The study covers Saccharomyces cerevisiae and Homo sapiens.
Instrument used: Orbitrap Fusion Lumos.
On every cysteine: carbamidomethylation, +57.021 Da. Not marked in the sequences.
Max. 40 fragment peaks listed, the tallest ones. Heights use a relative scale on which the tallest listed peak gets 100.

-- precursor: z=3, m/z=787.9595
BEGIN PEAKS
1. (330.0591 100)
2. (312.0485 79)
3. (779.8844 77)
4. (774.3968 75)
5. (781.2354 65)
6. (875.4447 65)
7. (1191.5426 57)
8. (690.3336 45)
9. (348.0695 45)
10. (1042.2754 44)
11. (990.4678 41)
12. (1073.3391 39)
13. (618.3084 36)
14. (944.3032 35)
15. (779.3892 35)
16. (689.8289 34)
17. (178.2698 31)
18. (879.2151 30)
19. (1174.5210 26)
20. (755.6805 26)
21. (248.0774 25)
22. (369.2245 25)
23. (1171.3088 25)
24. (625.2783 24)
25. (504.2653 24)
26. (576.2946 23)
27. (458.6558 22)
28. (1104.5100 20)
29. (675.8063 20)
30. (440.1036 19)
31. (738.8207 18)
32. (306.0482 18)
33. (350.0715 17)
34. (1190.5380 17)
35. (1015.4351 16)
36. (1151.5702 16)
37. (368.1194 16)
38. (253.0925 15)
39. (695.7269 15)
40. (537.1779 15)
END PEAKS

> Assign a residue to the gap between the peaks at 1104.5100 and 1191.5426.
Between the peaks lies a gap of 87.0326, matching serine (S), for which the residue mass is 87.0320.

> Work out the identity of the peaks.
- y4, 504.2653
- y5, 618.3084
- y7, 774.3968
- y8, 875.4447
- y9, 990.4678
- y10, 1104.5100
- y11, 1191.5426
- b2, 253.0925
- b3, 368.1194
- b7, 879.2151
- b8, 1042.2754
- b9, 1171.3088
- y11-NH3, 1174.5210
- b7-H3PO4, 781.2354
- b8-H3PO4, 944.3032
- b9-H3PO4, 1073.3391
- b9-H3PO4++, 537.1779

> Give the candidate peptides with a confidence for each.
* DHDDNS(ph)DYESNDTGVNDELK (confidence 99%)

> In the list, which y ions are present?
y4, y5, y7, y8, y9, y10 and y11.

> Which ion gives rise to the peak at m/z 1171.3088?
The signal at m/z 1171.3088 is annotated b9: the first 9 residues (DHDDNSDYE), charge 1+.

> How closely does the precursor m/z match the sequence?
Calculation gives m/z 787.9591, hence an error of +0.5 ppm.

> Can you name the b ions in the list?
b2, b3, b7, b8 and b9.